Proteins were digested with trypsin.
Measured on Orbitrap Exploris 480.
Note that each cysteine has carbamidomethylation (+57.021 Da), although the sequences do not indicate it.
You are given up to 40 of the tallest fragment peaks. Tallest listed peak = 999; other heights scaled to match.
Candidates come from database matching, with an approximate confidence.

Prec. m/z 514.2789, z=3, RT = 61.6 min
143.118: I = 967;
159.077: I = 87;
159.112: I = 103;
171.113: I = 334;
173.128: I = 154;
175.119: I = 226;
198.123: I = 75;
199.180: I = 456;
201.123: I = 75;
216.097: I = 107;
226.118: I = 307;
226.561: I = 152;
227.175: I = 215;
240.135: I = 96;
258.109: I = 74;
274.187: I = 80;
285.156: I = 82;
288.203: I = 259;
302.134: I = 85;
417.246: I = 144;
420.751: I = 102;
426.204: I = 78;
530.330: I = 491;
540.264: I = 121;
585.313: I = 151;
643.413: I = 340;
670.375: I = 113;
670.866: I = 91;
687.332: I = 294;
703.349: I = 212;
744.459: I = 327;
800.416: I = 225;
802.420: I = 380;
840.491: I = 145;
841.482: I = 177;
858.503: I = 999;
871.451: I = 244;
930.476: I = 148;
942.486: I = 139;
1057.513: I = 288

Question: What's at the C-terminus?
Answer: Arginine [R].

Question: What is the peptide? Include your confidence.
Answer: ILASVDAAIFNHNR (confident, 99%)

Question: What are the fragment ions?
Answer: 175.119 [y1]; 540.264 [y4]; 687.332 [y5]; 800.416 [y6]; 871.451 [y7]; 942.486 [y8]; 1057.513 [y9]; 227.175 [b2]; 670.375 [b7]; 199.180 [a2]; 258.109 [int. DAA]; 302.134 [int. SVD]
Likely interfering peptide: AVNTLLEIR, charge 2, m/z 514.81; its peaks: 171.113 [b2]; 285.156 [b3]; 288.203 [y2]; 417.246 [y3]; 530.330 [y4]; 643.413 [y5]; 744.459 [y6]; 858.503 [y7]